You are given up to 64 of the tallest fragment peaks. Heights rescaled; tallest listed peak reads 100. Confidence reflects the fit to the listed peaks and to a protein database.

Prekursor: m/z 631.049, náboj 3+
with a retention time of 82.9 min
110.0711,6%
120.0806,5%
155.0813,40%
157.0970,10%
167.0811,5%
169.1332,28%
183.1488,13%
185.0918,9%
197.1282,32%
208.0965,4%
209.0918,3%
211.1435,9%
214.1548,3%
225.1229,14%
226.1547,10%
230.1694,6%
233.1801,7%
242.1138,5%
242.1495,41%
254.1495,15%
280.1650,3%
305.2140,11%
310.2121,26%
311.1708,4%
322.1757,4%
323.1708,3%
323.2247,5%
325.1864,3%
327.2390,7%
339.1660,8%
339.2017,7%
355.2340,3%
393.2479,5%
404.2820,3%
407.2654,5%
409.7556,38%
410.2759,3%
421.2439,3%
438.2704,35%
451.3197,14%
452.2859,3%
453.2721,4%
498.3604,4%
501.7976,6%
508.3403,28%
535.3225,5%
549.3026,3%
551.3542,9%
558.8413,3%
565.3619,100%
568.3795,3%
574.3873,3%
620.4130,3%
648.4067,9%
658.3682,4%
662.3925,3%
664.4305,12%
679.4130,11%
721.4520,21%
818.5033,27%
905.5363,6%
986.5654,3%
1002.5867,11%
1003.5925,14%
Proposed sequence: LQPVLQPLPSPGVGGK[TMTpro]
Probability: 0.99
Modifications: a TMTpro tag on K16
Molecular formula: C81[13C]7H148N20[15N]2O23
Calculated mass: 1890.1263 Da
Explained intensity: 85%
Bonds covered: 13 of 15
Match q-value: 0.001
Protein match: Collagen alpha-3(VI) chain (COL6A3, P12111)
Organism: Homo sapiens
Peak identities:
  155.08 internal PG
  157.10 internal GV
  167.08 internal PS-H2O
  169.13 internal PV-CO
  183.15 internal PL-CO
  185.09 internal PS
  197.13 internal PV
  211.14 internal PL
  214.15 a2
  225.12 b2-NH3
  242.11 internal SPG
  242.15 b2
  254.15 internal PGV
  305.21 intact tag
  310.21 internal PVL
  311.17 internal PGVG
  322.18 b3-NH3
  325.19 internal QPV
  339.17 internal PSPG
  339.20 b3
  409.76 y6(2+)
  410.28 a4
  421.24 b4-NH3
  438.27 b4
  451.32 y1
  452.29 internal LQPL
  453.27 y7(2+)
  501.80 y8(2+)
  508.34 y2
  535.32 internal PVLQP
  549.30 internal PLPSPG
  551.35 b5
  565.36 y3
  648.41 internal PVLQPL
  662.39 b6-NH3
  664.43 y4
  679.41 b6
  721.45 y5
  818.50 y6
  905.54 y7
  1002.59 y8

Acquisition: Derived from Homo sapiens. Protease for the digest: trypsin. Instrument: Orbitrap Exploris 480 (fragmentation by HCD).